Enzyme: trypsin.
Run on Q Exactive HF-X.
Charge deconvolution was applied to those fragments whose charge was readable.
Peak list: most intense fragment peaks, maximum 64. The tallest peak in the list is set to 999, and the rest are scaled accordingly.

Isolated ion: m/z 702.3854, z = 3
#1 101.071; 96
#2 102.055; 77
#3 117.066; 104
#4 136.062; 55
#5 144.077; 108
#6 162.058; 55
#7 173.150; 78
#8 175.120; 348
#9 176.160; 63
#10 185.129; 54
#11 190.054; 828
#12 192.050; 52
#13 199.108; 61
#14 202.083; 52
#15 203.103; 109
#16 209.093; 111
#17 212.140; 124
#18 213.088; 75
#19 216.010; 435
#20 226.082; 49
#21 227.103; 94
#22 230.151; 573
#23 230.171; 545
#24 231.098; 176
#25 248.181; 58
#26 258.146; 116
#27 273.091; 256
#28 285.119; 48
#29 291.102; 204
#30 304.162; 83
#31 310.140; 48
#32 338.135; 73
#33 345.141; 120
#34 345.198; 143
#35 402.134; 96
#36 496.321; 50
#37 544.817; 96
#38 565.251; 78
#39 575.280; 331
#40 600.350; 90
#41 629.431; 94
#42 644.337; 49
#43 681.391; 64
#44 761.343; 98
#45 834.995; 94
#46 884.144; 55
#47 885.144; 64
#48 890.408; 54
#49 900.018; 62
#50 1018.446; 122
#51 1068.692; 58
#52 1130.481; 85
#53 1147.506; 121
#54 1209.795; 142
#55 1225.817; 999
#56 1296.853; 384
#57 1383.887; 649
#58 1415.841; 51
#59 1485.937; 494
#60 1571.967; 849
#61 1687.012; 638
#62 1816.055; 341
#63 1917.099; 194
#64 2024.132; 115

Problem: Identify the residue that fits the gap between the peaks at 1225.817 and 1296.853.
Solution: The residue mass of alanine (A) is 71.037, which matches the gap of 71.036.

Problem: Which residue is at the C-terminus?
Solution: It is arginine (R).

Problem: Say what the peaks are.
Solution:
1225.82	y7
1571.97	y11
190.05	b1
1383.89	y9
230.17	cleaved tag
1296.85	y8
175.12	y1
273.09	b2-H2O
291.10	b2
231.10	int(TE)
345.14	int(TEN)
203.10	int(TE-CO)
402.13	b3-H2O
227.10	b2-CH4SO
629.43	y3
835.00	y12-NH3++
102.06	immonium E
213.09	int(TE-H2O)
162.06	a1
202.08	int(NS)

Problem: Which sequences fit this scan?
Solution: (ac)-M(ox)TENSTSAPAAK(tmt)PK(tmt)R
Est. probability: 99%

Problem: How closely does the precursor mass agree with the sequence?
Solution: Compared with the calculated m/z (702.3857), the error amounts to -0.4 ppm.

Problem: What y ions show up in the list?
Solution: y1, y3, y7, y8, y9 and y11.